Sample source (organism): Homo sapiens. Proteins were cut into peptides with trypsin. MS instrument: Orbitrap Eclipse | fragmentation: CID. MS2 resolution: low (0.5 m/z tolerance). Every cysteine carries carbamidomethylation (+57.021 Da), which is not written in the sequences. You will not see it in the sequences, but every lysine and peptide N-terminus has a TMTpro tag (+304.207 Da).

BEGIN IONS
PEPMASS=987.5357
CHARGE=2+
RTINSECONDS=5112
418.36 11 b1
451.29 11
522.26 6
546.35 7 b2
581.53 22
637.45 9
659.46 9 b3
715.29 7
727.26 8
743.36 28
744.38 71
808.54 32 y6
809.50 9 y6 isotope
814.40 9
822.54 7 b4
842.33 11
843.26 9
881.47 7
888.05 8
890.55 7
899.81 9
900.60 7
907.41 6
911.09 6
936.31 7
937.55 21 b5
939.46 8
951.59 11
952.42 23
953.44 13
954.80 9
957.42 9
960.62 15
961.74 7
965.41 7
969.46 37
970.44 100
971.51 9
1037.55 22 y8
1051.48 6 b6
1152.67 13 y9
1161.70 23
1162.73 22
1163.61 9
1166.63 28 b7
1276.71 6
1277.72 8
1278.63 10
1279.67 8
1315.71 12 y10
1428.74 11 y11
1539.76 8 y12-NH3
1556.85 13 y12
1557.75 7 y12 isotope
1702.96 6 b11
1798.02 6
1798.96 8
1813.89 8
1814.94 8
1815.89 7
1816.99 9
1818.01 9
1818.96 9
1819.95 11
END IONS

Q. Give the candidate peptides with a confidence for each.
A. IQLYDNDIYFIPR (confidence 99%)

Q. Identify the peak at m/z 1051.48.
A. The m/z 1051.48 peak is b6, meaning the first 6 residues (IQLYDN), charge 1+.

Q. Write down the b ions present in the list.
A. b1, b2, b3, b4, b5, b6, b7 and b11.

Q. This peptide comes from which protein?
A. Lysine-specific demethylase RSBN1L (RSBN1L, Q6PCB5), residues 657 to 669.